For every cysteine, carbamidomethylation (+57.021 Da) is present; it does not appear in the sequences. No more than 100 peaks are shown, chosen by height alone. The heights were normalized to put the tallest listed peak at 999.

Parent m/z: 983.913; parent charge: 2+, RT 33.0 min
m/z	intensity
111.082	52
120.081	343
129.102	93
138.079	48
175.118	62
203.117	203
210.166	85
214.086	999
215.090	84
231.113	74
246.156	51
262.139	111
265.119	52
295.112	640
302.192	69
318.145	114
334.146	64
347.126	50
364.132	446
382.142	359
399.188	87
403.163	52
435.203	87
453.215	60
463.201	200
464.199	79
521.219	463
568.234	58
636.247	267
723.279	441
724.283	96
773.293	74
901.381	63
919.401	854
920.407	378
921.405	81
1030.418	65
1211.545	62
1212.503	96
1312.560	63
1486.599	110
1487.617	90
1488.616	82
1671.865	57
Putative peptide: FM(ox)SVSSTYEPVSDGSDDK
Conf.: 99%
Other contenders: nothing close
Mods: oxidation on M2; Molecular formula: C82H123N19O35S; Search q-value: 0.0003; Source protein: Rab GDP dissociation inhibitor (PTTT1_LOCUS21044, A0A8J9S678); Location: 384-401
Peaks accounted for:
120.081,immonium F
129.102,y1-18
231.113,b2-64
262.139,y2
265.119,int TY
295.112,b2
318.145,b3-64
364.132,b3-18
382.142,b3
399.188,int PVSD
463.201,b4-18
464.199,b4-18 M+1
521.219,y5
568.234,b5
636.247,y6
723.279,y7
724.283,y7 M+1
901.381,b8-18
919.401,b8
920.407,b8 M+1
921.405,b8 M+2
1030.418,b9-18
1312.560,y12
1486.599,y14

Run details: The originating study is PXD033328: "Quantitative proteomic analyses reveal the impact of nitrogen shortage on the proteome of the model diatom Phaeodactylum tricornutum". Sample source (organism): Phaeodactylum tricornutum. Sample conditions: strain: Pt1 CCMP2561; material: cells; time: 7 days. Cleavage enzyme: trypsin. Run on Q Exactive HF, fragmented with HCD.